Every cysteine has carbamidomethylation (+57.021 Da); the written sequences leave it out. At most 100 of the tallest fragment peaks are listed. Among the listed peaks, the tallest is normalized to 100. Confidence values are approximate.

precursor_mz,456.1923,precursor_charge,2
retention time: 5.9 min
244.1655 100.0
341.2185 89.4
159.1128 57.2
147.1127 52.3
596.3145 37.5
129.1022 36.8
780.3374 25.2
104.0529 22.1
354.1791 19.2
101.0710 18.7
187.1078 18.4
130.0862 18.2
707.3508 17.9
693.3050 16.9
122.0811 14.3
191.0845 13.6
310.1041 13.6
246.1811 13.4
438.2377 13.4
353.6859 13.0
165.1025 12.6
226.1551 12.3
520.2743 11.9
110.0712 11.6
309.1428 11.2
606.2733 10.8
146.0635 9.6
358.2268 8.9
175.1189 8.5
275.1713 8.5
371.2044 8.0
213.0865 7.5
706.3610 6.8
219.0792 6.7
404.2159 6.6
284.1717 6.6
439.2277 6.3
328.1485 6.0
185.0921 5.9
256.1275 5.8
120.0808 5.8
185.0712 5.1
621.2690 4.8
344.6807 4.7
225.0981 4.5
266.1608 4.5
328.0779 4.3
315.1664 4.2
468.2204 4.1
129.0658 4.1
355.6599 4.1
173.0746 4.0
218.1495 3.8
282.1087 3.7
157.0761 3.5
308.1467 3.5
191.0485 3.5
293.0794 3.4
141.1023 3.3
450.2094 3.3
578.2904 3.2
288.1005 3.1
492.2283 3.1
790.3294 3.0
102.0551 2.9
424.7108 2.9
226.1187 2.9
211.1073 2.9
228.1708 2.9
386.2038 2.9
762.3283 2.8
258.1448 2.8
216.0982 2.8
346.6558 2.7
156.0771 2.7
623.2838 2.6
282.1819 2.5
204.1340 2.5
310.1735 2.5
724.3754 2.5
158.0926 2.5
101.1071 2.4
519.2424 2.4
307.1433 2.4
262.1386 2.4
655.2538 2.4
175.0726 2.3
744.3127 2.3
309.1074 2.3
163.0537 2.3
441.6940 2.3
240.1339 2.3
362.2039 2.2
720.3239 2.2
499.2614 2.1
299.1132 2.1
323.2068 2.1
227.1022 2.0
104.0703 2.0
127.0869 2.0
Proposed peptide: MSSSDEGAK
Confidence: 99%
Explained intensity: 25%
Neutral mass: 910.370 Da
Order not fixed by the main ion series: none
Fragment ions: y1 (147.1127); y2 (218.1495); y3 (275.1713); y4 (404.2159); y5 (519.2424); y6 (606.2733); y7 (693.3050); y8 (780.3374); b2 (219.0792); y1-18 (129.1022); y1-17 (130.0862); y3-17 (258.1448); y4-18 (386.2038); y8-18 (762.3283); b3-18 (288.1005); a2 (191.0845); K immonium (101.1071); E immonium (102.0551); M immonium (104.0529)

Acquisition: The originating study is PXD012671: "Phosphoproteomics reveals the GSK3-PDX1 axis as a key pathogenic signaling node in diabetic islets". Species listed for the study: Homo sapiens and Mus musculus. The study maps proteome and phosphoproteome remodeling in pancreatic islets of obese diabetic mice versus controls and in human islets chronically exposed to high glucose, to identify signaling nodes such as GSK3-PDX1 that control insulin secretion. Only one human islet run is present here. Sample details: material: pancreatic islets. Digestion enzyme: trypsin. MS instrument: Q Exactive | fragmentation: HCD.